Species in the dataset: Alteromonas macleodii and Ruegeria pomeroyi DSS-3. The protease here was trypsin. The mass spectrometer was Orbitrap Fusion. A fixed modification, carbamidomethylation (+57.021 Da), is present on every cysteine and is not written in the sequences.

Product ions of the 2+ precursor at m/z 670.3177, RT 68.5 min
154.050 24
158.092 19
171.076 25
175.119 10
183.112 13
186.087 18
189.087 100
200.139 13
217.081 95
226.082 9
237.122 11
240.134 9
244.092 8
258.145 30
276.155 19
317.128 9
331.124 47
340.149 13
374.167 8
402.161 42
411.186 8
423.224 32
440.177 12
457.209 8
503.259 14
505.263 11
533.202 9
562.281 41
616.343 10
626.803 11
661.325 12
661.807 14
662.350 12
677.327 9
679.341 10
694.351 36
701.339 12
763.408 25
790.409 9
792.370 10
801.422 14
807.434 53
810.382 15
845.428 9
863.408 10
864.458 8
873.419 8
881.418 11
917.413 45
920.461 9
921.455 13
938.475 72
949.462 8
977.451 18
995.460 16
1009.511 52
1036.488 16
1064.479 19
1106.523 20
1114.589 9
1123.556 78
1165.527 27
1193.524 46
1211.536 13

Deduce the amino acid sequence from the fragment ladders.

The precursor ion (m/z 670.3177, charge 2+) has a neutral mass of 1338.621 Da.

y-ion series, C-terminus onward, starting at 19.018 (water plus a proton):
y2 276.155: +257.137 = a gap that fits E + K, or R + T (order open)
y3 423.224: +147.069 = F
y5 694.351: +271.127 = a gap that fits D + R (order open)
y6 807.434: +113.083 = L/I
y7 938.475: +131.041 = M
y8 1009.511: +71.036 = A
y9 1123.556: +114.045 = N
MH+ minus the last y ion: 216.07 = a gap that fits D + T, or E + S (order open)

Take a proton (1.007) as the start and read the b series from the N-terminus:
b2 217.081: +216.074 = a gap that fits D + T, or E + S (order open)
b3 331.124: +114.043 = N
b4 402.161: +71.037 = A
b5 533.202: +131.041 = M
b(n) 917.413: +384.211 = residues not identified by this step
b(n) 1064.479: +147.066 = F
b(n) 1193.524: +129.045 = E
From the end of the b ladder to the whole peptide (MH+, less water): 128.09 = K

So far the sequence reads [216.074 Da]NAML[271.127 Da]FEK, with masses in place of the unread parts. I and L are not distinguished.

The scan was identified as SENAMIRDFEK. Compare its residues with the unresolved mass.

216.074: SE, 216.075 by calculation
271.127: RD, 271.128 by calculation
Total: 1338.624 Da calculated, 1338.621 Da from the precursor.

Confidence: confident
Explained peaks:
- internal-NA-28, 158.092
- internal-NA, 186.087
- a2, 189.087
- b2, 217.081
- internal-EN-18, 226.082
- internal-EN, 244.092
- y2-18, 258.145
- y2, 276.155
- internal-NAM, 317.128
- b3, 331.124
- a4, 374.167
- b4, 402.161
- y3, 423.224
- y8^2, 505.263
- b5, 533.202
- y9^2, 562.281
- y10^2, 626.803
- precursor-17^2, 661.807
- y5-17, 677.327
- y5, 694.351
- y6-17, 790.409
- y6, 807.434
- b8, 917.413
- y7-18, 920.461
- y7-17, 921.455
- y7, 938.475
- y8, 1009.511
- a9, 1036.488
- b9, 1064.479
- y9-17, 1106.523
- y9, 1123.556
- a10, 1165.527
- b10, 1193.524